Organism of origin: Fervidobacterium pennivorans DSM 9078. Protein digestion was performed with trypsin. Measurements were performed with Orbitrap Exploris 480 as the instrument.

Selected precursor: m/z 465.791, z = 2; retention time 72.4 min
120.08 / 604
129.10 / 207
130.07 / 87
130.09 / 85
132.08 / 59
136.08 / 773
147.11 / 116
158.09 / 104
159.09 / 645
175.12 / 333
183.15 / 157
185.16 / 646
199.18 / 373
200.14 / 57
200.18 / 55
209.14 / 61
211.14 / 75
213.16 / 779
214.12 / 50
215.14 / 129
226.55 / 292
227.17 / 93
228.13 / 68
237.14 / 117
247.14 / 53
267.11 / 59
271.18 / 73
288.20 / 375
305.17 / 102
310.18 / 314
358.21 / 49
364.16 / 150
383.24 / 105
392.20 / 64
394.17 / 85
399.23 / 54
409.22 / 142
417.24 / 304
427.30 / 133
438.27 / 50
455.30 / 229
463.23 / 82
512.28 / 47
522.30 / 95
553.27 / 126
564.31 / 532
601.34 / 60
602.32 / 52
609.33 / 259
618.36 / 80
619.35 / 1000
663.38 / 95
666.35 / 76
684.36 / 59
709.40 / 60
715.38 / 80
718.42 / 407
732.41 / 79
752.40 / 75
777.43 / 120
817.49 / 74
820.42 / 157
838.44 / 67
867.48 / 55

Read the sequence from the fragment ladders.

In neutral form, the 2+ precursor at m/z 465.791 has a mass of 929.567 Da.

Reading from the C-terminal end, the y series starts at water plus a proton (19.018):
y1 175.12: +156.10 = R
y3 409.22: +234.10 = maybe A + Y, or F + S, or H + P; order not shown
y4 522.30: +113.08 = L/I
y5 619.35: +97.05 = P
y6 718.42: +99.07 = V
y7 817.49: +99.07 = V
Delta (MH+ - last y): 113.08 = L/I

Together the steps give LVVPL(234.10 Da)R, with each open stretch written as its mass. Read L as L or I.

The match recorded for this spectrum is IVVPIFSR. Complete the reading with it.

- FS: calculated 234.100, observed 234.10
Calculated mass 929.570 Da; observed 929.567 Da.

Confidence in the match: confident, 99%
Annotated peaks: y5+ at 619.35, b2+ at 213.16, a2+ at 185.16, immonium F at 120.08, y6+ at 718.42, y1+ at 175.12, y5++ at 310.18, y3+ at 409.22, y1-NH3+ at 158.09, y4+ at 522.30, y7+ at 817.49, y3-NH3+ at 392.20, y5-H2O+ at 601.34, y5-NH3+ at 602.32, internal-PIF at 358.21
Probable second peptide in the scan: KVNIYNVFELR/3 at m/z 465.60, with y2+ at 288.20, y3+ at 417.24, b4+ at 455.30, y4+ at 564.31, b5+ at 618.36, y5+ at 663.38, y6+ at 777.43